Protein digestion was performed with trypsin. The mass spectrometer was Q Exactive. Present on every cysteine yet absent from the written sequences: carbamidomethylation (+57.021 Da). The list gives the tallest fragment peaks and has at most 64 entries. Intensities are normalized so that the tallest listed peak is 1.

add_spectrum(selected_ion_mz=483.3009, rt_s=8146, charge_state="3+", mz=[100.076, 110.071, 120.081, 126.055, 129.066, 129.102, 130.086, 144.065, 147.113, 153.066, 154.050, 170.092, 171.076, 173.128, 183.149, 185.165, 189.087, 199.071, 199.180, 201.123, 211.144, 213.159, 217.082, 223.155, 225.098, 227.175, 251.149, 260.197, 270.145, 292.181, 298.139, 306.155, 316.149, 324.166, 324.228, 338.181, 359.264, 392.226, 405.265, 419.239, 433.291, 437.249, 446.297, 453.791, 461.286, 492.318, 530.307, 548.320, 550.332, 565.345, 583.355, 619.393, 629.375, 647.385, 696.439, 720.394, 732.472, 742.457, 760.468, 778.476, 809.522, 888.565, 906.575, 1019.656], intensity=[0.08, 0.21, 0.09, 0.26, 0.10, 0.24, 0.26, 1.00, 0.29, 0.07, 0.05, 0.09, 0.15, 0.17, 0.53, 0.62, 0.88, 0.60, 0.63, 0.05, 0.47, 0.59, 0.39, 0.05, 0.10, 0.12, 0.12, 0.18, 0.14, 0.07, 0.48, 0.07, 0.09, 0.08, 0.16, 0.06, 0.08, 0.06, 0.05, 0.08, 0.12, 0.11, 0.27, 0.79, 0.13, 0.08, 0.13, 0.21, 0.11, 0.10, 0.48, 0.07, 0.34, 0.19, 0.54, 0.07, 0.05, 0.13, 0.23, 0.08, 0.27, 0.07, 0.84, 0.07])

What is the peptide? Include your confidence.
DTVIIPLLHSVLK (0.99)

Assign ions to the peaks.
147.11 (y1); 260.20 (y2); 359.26 (y3); 446.30 (y4); 583.36 (y5); 292.18 (y5++); 696.44 (y6); 809.52 (y7); 405.27 (y7++); 906.58 (y8); 453.79 (y8++); 1019.66 (y9); 217.08 (b2); 316.15 (b3); 129.10 (y1-H2O); 130.09 (y1-NH3); 565.35 (y5-H2O); 888.57 (y8-H2O); 199.07 (b2-H2O); 298.14 (b3-H2O); 189.09 (a2); 173.13 (int(TV-CO)); 183.15 (int(IP-CO)); 185.17 (int(VI-CO)); 199.18 (int(II-CO)); 201.12 (int(TV)); 211.14 (int(IP)); 213.16 (int(VI)); 223.16 (int(LH-CO)); 225.10 (int(HS)); 227.18 (int(II)); 251.15 (int(LH)); 306.16 (int(HSV-H2O)); 324.17 (int(HSV)); 324.23 (int(IIP)); 338.18 (int(LHS)); 437.25 (int(LHSV)); 461.29 (int(PLLH)); 548.32 (int(PLLHS)); 647.39 (int(PLLHSV)); 110.07 (imm(H))

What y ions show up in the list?
y1, y2, y3, y4, y5, y6, y7, y8 and y9.

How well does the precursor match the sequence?
-0.1 ppm, based on a calculated m/z of 483.3009.

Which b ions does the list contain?
b2 and b3.

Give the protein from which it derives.
Cytochrome P450 2F3-like (LOC115594938, A0A671WVC7), residues 416 to 428; it is shared, with other genes numbering 1.